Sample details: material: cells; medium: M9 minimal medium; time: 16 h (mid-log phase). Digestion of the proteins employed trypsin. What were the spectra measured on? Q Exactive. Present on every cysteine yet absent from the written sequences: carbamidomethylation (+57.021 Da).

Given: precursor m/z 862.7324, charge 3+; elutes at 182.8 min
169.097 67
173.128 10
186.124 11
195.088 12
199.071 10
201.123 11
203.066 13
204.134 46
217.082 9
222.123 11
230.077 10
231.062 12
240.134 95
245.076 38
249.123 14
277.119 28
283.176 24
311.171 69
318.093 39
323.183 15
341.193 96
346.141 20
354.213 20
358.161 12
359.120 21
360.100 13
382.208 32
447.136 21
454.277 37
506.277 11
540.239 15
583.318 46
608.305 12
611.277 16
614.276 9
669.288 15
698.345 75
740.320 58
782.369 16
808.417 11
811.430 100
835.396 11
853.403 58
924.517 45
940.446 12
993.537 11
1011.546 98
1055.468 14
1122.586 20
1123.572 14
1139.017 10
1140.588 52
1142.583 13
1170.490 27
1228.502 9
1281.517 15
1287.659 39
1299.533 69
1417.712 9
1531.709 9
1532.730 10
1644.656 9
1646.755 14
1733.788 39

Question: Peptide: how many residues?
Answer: The peptide is 25 residues long.

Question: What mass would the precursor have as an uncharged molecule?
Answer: 2585.175 Da. Working: subtract the proton mass 1.00728 from the m/z, then multiply by 3.

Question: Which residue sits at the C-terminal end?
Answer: K = lysine.

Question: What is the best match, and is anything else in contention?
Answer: APAAAGGDEISDDEFESLLDELHGK - 95%

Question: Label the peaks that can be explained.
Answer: b2 = 169.10; internal IS-CO = 173.13; y2-H2O = 186.12; internal HG = 195.09; internal ES-H2O = 199.07; internal IS = 201.12; internal SD = 203.07; y2 = 204.13; internal ES = 217.08; b3-H2O = 222.12; internal GGD = 230.08; internal DD = 231.06; b3 = 240.13; internal DE = 245.08; internal EF-CO = 249.12; internal EF = 277.12; a4 = 283.18; b4 = 311.17; internal SDD = 318.09; y3-H2O = 323.18; y3 = 341.19; a5 = 354.21; internal DEI = 358.16; internal GGDE = 359.12; internal DDE = 360.10; b5 = 382.21; internal SDDE = 447.14; y4 = 454.28; y9++ = 506.28; y5 = 583.32; b8 = 611.28; y6 = 698.35; b9 = 740.32; y7 = 811.43; b10-H2O = 835.40; b10 = 853.40; y8 = 924.52; y9-H2O = 993.54; y9 = 1011.55; b12 = 1055.47; y10-H2O = 1122.59; y10-NH3 = 1123.57; y10 = 1140.59; b13 = 1170.49; b14-H2O = 1281.52; y11 = 1287.66; b14 = 1299.53; b17-H2O = 1644.66; y14 = 1646.76; y15 = 1733.79

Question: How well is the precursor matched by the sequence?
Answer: The expected m/z is 862.7329, making the error -0.6 ppm.